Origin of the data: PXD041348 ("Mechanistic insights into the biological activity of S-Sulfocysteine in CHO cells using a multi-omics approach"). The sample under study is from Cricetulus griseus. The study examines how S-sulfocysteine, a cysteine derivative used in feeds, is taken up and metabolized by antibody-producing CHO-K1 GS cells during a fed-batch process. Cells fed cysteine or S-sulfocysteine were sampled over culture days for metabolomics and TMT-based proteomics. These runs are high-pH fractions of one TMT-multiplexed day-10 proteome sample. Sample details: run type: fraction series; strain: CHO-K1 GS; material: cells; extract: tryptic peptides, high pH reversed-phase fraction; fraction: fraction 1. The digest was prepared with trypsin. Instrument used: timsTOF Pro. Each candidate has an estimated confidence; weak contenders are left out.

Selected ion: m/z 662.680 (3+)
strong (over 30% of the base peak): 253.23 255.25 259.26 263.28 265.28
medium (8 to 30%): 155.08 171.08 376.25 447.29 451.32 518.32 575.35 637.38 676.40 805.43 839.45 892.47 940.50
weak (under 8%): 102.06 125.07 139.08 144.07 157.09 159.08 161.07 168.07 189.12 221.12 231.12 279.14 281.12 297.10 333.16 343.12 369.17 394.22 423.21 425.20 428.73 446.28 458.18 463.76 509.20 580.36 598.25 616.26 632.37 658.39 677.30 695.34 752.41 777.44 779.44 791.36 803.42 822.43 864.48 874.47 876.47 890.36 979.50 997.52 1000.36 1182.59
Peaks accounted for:
mz,ion
637.38,y(3)
575.35,b(4)
805.43,b(6)
376.25,b(1)
451.32,y(1)
518.32,b(3)
892.47,b(7)
839.45,y(5)
676.40,b(5)
447.29,b(2)
940.50,y(6)
102.06,imm. E
752.41,y(4)
777.44,a(6)
458.18,int PGTSD
874.47,b(7)-H2O
658.39,b(5)-H2O
580.36,y(2)
979.50,y(7)-H2O
997.52,y(7)
822.43,y(5)-NH3
Candidates, best first: {"(tmtpro)-AAAGTESPGTSDGEK(tmtpro)": 0.99}
Theoretical neutral mass: 1985.0199 Da
Share of listed intensity explained: 27%
Bonds covered: 14 of 14
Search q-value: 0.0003
Measured neutral mass: 1985.018 Da
Order not fixed by the main ion series: none